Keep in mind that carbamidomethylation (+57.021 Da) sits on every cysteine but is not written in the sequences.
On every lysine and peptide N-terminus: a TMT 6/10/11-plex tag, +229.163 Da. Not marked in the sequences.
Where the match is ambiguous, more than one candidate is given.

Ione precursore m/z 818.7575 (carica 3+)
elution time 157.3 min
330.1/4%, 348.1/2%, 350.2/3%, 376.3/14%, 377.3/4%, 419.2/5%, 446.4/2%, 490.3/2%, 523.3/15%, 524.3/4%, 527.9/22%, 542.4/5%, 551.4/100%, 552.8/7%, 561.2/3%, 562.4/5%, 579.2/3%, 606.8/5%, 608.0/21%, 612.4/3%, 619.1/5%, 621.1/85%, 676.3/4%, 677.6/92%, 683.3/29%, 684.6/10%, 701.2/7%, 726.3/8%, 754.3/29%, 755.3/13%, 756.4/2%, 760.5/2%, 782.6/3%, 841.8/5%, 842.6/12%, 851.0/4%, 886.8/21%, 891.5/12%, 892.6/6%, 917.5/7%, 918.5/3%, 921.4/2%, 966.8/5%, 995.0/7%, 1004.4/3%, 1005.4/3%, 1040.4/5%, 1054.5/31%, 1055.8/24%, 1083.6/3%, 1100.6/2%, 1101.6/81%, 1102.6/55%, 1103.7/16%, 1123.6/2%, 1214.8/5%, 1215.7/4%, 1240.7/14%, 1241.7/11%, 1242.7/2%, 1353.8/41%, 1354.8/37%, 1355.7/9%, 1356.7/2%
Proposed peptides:
#1 FLADSQYWLPSYACFK | 99%
Mods: only the fixed ones | Elemental formula: C112[13C]8H170N22[15N]2O29S | Calculated monoisotopic mass: 2453.2495 Da | Precursor mass error: +0.5 ppm | Intensity explained: 83% | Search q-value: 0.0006
Peak assignments: {"y1": 376.3, "b2": 490.3, "y2": 523.3, "y2 13C": 524.3, "b7 2+": 527.9, "y7 2+": 551.4, "b3": 561.2, "y8 2+": 608.0, "b8 2+": 621.1, "b4": 676.3, "b9 2+": 677.6, "y3": 683.3, "y9 2+": 701.2, "b10 2+": 726.3, "y4": 754.3, "y4 13C": 755.3, "b11-H2O 2+": 760.5, "y10 2+": 782.6, "b12 2+": 851.0, "b13 2+": 886.8, "b6": 891.5, "b6 13C": 892.6, "y5": 917.5, "y5 13C": 918.5, "y6": 1004.4, "b7": 1054.5, "y7-H2O": 1083.6, "y7": 1101.6, "y7 13C": 1102.6, "y8": 1214.8, "y8 13C": 1215.7, "b8": 1240.7, "b8 13C": 1241.7, "b9": 1353.8, "b9 13C": 1354.8}

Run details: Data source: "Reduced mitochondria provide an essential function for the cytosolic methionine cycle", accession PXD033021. Species: Paratrimastix pyriformis. Sample conditions: material: cells; tmt channels: differential centrifugation subcellular fractions (LOPIT). Protease for the digest: trypsin. Note that the data were acquired on Orbitrap Fusion with CID fragmentation. Fragments were measured at unit resolution, so match them within 0.5 m/z.